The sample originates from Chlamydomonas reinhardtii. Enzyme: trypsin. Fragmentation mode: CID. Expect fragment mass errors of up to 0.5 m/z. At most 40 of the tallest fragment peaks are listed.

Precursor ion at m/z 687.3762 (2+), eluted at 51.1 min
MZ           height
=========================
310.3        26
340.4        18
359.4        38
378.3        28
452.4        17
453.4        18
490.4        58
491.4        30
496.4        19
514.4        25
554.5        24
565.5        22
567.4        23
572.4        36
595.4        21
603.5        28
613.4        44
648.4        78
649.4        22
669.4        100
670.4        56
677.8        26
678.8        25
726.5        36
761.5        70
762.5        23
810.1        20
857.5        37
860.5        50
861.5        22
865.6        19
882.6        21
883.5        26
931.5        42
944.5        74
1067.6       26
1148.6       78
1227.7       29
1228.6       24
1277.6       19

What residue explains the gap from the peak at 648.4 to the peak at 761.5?
The observed gap, 113.1, agrees with the residue mass of leucine or isoleucine (L/I), 113.1.

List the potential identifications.
SEILAVLNQVC(cam)K (0.99)

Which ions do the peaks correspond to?
496.4	b5-H2O
514.4	b5
595.4	b6-H2O
613.4	b6
648.4	y5
649.4	y5 M+1
726.5	b7
761.5	y6
762.5	y6 M+1
860.5	y7
861.5	y7 M+1
931.5	y8
1067.6	b10
1227.7	b11
1228.6	b11 M+1

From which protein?
U-box domain-containing protein (CHLRE_17g743847v5, A0A2K3CRZ3), residues 31 to 42.